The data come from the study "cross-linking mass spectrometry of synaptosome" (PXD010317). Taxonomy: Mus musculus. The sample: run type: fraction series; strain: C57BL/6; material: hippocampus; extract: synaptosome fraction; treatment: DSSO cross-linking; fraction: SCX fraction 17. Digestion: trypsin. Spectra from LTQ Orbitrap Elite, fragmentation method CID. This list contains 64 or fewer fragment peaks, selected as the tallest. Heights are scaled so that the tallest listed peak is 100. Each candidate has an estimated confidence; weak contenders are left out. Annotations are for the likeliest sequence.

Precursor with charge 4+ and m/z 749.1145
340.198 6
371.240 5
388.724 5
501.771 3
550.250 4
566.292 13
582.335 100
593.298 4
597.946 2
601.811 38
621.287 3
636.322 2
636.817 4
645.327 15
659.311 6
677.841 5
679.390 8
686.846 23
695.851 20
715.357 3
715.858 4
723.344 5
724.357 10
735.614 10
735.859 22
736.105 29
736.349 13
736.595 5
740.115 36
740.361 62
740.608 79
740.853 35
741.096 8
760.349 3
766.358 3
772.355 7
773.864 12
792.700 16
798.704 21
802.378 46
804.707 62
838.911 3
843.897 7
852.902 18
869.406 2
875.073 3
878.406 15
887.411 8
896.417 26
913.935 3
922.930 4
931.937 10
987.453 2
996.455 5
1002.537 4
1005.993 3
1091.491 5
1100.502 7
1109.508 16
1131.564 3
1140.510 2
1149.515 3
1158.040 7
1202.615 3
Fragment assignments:
659.311: y12^2
723.344: y13^2
773.864: y14^2
802.378: y15^2
852.902: y16^2
896.417: y17^2
597.946: y17^3
931.937: y18^2
996.455: y19^2
1109.508: y21^2
1158.040: y22^2
772.355: y22^3
804.707: y23^3
875.073: y25^3
371.240: b3
582.335: b5
679.390: b6
340.198: b6^2
388.724: b7^2
1002.537: b9
501.771: b9^2
566.292: b10^2
1202.615: b11
601.811: b11^2
645.327: b12^2
695.851: b13^2
724.357: b14^2
838.911: b16^2
843.897: y16-H2O^2
887.411: y17-H2O^2
922.930: y18-H2O^2
987.453: y19-H2O^2
1100.502: y21-H2O^2
1149.515: y22-NH3^2
593.298: b11-NH3^2
636.322: b12-H2O^2
636.817: b12-NH3^2
686.846: b13-H2O^2
715.357: b14-H2O^2
550.250: int(PPPEE)
621.287: int(PPPEEA)
715.858: b14-H2O^2 M+1
First choice: RTLPNPPPEEASTGTQSTYSTMGTASRR (0.90)
Mods: none; Theoretical neutral mass: 2992.4309 Da; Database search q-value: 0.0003; Source protein: Protein piccolo (Pclo, Q9QYX7); Protein positions: 3650-3677; Residues whose order the peaks leave open: R1-L3, P4-N5, P8-E9, S17-R28